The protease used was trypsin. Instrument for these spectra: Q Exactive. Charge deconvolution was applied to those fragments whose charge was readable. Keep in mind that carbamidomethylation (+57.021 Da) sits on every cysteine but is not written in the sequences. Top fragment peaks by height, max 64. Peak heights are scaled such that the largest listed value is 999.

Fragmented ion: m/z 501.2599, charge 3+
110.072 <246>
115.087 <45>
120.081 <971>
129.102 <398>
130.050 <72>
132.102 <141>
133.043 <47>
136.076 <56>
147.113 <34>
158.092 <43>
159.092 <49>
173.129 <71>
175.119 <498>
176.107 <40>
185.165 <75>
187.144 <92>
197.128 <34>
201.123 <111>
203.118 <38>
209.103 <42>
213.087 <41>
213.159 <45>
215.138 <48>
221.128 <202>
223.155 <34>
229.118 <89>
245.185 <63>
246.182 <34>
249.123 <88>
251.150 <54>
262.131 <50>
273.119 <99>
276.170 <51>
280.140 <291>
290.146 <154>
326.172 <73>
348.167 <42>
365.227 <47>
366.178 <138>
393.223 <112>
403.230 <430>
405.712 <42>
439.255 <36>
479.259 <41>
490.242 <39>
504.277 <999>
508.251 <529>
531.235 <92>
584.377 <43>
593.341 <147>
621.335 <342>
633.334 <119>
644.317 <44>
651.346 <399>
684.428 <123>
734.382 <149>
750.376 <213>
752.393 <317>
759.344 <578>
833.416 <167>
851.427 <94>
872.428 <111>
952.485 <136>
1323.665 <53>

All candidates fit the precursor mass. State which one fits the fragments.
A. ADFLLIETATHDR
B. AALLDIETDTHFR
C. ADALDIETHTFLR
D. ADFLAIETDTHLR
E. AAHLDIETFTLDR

Candidate E, AAHLDIETFTLDR. In terms of matched b and y ions, the counts are 2 for A, 1 for B, 1 for C, 1 for D and 12 for E.

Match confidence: 0.99
Explained peaks: 110.072 = imm H, 115.087 = a2, 120.081 = imm F, 158.092 = y1-NH3, 175.119 = y1, 187.144 = TL-CO internal, 197.128 = TL-H2O internal, 201.123 = LD-CO internal, 209.103 = AH internal, 215.138 = TL internal, 221.128 = TF-CO internal, 223.155 = HL-CO internal, 229.118 = LD internal, 249.123 = TF internal, 251.150 = HL internal, 262.131 = b3-H2O, 273.119 = y2-NH3, 280.140 = b3, 290.146 = y2, 365.227 = a4, 366.178 = HLD internal, 393.223 = b4, 403.230 = y3, 479.259 = HLDI internal, 490.242 = b5-H2O, 504.277 = y4, 508.251 = b5, 593.341 = a6, 621.335 = b6, 633.334 = y5-H2O, 651.346 = y5, 734.382 = y6-H2O, 750.376 = b7, 752.393 = y6, 833.416 = b8-H2O, 851.427 = b8